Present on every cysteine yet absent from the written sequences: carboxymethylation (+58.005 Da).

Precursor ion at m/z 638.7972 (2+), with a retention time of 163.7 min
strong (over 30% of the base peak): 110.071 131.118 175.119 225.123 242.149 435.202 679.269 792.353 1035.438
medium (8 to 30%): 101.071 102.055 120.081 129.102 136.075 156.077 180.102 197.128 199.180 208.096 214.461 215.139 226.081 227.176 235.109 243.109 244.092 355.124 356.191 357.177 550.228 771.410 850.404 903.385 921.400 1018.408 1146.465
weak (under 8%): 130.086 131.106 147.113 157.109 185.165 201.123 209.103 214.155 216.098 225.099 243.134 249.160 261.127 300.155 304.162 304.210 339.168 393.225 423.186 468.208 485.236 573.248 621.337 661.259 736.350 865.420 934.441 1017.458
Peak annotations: y8 1035.438; b2 242.149; y6 792.353; b2-17 225.123; y1 175.119; y5 679.269; y3 435.202; y4 550.228; y7 921.400; y8-17 1018.408; EL-28 internal 215.139; imm(Q) 101.071; NE internal 244.092; y9-17 1146.465; imm(E) 102.055; NE-18 internal 226.081; b3 356.191; NEL internal 357.177; y7-18 903.385; QN internal 243.109; EL internal 243.134; y2 304.162; y5-18 661.259; a2 214.155; b3-17 339.168; b4-17 468.208; NE-28 internal 216.098; y9-18(2+) 573.248; b4 485.236; y1-18 157.109
Proposed sequence: LQNELEDMER [0.99]
Mods: none; Calculated mass: 1275.5765 Da; Mass error: +2.6 ppm; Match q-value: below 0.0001; Order not fixed by the main ion series: L1-Q2

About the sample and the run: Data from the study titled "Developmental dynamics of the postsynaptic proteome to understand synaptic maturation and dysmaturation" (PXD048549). The study covers Callithrix jacchus and Mus musculus. Cleavage enzyme: trypsin. Instrument used: Q Exactive HF-X. Fragmentation used: HCD.